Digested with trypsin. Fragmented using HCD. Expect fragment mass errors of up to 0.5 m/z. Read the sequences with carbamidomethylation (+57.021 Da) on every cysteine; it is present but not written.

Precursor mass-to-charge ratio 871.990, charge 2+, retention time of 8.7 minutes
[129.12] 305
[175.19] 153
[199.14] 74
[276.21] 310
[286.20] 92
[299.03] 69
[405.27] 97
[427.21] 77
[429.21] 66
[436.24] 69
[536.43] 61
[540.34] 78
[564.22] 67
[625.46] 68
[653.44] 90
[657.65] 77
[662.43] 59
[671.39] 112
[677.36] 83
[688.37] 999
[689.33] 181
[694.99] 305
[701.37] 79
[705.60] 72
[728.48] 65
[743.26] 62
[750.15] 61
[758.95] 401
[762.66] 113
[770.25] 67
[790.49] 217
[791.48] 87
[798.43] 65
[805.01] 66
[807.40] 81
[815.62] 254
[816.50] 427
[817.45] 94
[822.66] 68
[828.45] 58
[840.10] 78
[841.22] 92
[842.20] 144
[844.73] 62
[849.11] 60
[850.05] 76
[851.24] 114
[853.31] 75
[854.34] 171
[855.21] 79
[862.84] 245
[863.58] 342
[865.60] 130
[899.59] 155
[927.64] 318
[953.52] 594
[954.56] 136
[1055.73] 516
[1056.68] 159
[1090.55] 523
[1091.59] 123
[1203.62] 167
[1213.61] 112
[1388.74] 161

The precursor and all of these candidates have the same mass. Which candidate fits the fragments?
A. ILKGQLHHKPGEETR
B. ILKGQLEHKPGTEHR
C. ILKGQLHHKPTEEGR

(A)

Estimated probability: 0.99
Peak labels: {"175.19": "y1", "199.14": "a2", "276.21": "y2", "405.27": "y3", "540.34": "b5", "625.46": "a6", "653.44": "b6", "671.39": "y6-NH3", "688.37": "y6", "689.33": "y6 iso1", "694.99": "y12++", "758.95": "y13++", "790.49": "b7", "791.48": "b7 iso1", "798.43": "y7-H2O", "815.62": "y14++", "816.50": "y7", "817.45": "y7 iso1", "862.84": "precursor-H2O++", "899.59": "a8", "927.64": "b8", "953.52": "y8", "954.56": "y8 iso1", "1055.73": "b9", "1056.68": "b9 iso1", "1090.55": "y9", "1091.59": "y9 iso1", "1203.62": "y10", "1388.74": "y12"}